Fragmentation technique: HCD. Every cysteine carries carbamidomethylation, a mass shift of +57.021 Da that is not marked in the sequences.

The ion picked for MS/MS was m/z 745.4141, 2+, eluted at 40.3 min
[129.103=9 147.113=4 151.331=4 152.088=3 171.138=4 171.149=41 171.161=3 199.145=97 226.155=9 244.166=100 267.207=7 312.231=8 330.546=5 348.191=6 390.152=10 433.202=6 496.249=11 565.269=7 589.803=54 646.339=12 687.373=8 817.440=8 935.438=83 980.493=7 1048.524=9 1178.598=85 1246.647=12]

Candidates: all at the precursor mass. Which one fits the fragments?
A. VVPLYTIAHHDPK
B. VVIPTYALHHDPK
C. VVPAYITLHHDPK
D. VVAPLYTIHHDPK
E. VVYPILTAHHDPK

VVIPTYALHHDPK, option B. Count the b and y ions that match: 7 for A, 11 for B, 6 for C, 6 for D and 6 for E.

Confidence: secure
Peak labels:
y1-H2O: 129.103
y1: 147.113
a2: 171.149
b2: 199.145
y2-H2O: 226.155
y2: 244.166
b3: 312.231
int. YAL: 348.191
int. HHD: 390.152
y4: 496.249
y10^2+: 589.803
y11^2+: 646.339
y12-NH3^2+: 687.373
y7: 817.440
y8: 980.493
y10: 1178.598
b11: 1246.647